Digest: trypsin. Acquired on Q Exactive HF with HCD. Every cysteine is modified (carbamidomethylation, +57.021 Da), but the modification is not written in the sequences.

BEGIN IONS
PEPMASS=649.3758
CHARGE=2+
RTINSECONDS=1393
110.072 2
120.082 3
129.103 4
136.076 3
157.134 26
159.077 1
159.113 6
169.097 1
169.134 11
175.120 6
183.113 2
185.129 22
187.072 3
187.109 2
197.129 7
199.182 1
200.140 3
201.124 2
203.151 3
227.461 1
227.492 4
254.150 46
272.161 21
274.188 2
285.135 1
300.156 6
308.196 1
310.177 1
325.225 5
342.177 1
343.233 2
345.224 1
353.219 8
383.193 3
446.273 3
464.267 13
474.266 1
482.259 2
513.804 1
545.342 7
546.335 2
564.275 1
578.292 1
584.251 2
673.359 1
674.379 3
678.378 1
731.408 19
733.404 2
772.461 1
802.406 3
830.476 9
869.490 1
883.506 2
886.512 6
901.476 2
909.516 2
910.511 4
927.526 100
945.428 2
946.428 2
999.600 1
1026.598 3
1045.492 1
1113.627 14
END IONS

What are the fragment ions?
175.120 -> y1 +R, 345.224 -> y3 +LG, 446.273 -> y4 +T, 545.342 -> y5 +V, 674.379 -> y6 +E, 731.408 -> y7 +G, 830.476 -> y8 +V, 927.526 -> y9 +P, 464.267 -> y9++, 1026.598 -> y10 +V, 513.804 -> y10++, 1113.627 -> y11 +S, 185.129 -> b2 +AI, 272.161 -> b3 +S, 909.516 -> y9-H2O, 254.150 -> b3-H2O, 353.219 -> b4-H2O, 157.134 -> a2, 159.077 -> int GE-CO, 159.113 -> int SV-CO, 169.097 -> int SV-H2O, 169.134 -> int VP-CO, 183.113 -> int IS-H2O, 187.072 -> int GE, 187.109 -> int SV, 197.129 -> int VP, 201.124 -> int IS, 383.193 -> int PVGE, 482.259 -> int PVGEV

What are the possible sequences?
AISVPVGEVTLGR
Confidence: firm, 99%

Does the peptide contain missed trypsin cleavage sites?
No site was missed.

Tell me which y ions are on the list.
y1, y3, y4, y5, y6, y7, y8, y9, y10 and y11.

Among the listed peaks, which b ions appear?
b2 and b3.